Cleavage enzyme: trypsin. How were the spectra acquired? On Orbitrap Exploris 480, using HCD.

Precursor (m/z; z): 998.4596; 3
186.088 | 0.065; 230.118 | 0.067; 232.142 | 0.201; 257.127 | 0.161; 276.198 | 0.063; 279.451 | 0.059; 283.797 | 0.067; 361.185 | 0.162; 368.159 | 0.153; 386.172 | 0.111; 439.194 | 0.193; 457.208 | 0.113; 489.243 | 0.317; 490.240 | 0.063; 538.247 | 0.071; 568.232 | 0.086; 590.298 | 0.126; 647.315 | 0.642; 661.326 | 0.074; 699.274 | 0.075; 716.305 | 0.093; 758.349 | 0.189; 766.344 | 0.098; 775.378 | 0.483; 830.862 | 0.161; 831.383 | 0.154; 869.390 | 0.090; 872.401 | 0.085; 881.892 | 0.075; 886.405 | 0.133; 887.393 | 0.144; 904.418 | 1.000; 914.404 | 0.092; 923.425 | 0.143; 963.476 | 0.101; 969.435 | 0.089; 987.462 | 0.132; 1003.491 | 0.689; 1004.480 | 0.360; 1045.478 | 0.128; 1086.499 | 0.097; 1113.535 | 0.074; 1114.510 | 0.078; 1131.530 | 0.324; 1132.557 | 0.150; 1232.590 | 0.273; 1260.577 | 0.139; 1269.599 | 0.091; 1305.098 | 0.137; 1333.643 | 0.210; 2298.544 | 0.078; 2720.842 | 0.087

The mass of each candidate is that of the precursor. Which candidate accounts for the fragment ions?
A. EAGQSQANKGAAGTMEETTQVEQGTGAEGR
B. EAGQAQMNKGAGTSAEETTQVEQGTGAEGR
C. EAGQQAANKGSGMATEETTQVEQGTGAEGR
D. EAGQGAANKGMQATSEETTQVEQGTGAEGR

B, i.e. EAGQAQMNKGAGTSAEETTQVEQGTGAEGR. Count the b and y ions that match: 16 for A, 18 for B, 15 for C and 15 for D.

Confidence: firm
Assigned peaks:
int(GQ): 186.088
a3: 230.118
y2: 232.142
int(AGQ): 257.127
y3: 361.185
b4-H2O: 368.159
b4: 386.172
b5-H2O: 439.194
b5: 457.208
y5: 489.243
b6-NH3: 568.232
y6: 590.298
y7: 647.315
b7-NH3: 699.274
b7: 716.305
y8-NH3: 758.349
b16++: 766.344
y8: 775.378
b17++: 830.862
b18-H2O++: 872.401
y9-H2O: 886.405
y9-NH3: 887.393
y9: 904.418
y10: 1003.491
b21++: 1045.478
b11: 1086.499
y11-H2O: 1113.535
y11-NH3: 1114.510
y11: 1131.530
y12: 1232.590
y25-NH3++: 1260.577
y13: 1333.643